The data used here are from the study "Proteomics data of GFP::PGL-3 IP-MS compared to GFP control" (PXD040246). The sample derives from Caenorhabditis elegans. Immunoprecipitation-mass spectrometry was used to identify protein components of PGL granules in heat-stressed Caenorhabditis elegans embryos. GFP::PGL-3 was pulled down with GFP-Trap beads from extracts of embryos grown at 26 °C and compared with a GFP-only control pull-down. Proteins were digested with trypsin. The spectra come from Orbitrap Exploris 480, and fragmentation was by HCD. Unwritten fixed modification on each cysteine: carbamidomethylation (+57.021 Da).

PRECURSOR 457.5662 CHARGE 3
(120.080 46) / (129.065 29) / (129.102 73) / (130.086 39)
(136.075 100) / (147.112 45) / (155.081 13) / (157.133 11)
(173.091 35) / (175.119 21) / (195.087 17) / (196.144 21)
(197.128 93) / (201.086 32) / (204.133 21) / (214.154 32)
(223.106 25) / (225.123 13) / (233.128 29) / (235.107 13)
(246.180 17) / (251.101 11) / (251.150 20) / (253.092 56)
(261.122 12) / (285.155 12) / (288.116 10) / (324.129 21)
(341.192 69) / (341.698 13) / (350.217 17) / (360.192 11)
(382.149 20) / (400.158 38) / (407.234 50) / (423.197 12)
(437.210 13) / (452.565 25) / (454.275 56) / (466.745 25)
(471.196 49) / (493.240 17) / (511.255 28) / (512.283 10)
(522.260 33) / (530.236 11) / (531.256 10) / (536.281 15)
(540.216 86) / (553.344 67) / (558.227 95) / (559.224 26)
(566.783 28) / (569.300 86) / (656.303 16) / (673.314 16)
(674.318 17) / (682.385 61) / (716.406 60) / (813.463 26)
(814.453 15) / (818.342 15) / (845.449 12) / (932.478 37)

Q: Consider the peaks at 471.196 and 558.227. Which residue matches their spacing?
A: A gap of 87.031 fits serine (S), residue mass 87.032.

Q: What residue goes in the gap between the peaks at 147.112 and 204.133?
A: gap=57.021; residue=glycine (G); residue mass=57.021

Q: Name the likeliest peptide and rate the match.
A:
* HDFASPYVLHGK (very high, 99%)

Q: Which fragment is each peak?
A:
immonium F	120.080
y1-H2O	129.102
y1-NH3	130.086
immonium Y	136.075
y1	147.112
internal HG	195.087
y2	204.133
internal PY-CO	233.128
internal LH	251.150
b2	253.092
internal PY	261.122
y3	341.192
internal VLH	350.217
internal PYV	360.192
b3-H2O	382.149
b3	400.158
y7^2	407.234
y4	454.275
b4	471.196
a5	530.236
b5-H2O	540.216
y5	553.344
b5	558.227
y6	716.406
y7	813.463
b7	818.342

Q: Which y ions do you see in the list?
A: y1, y2, y3, y4, y5, y6 and y7.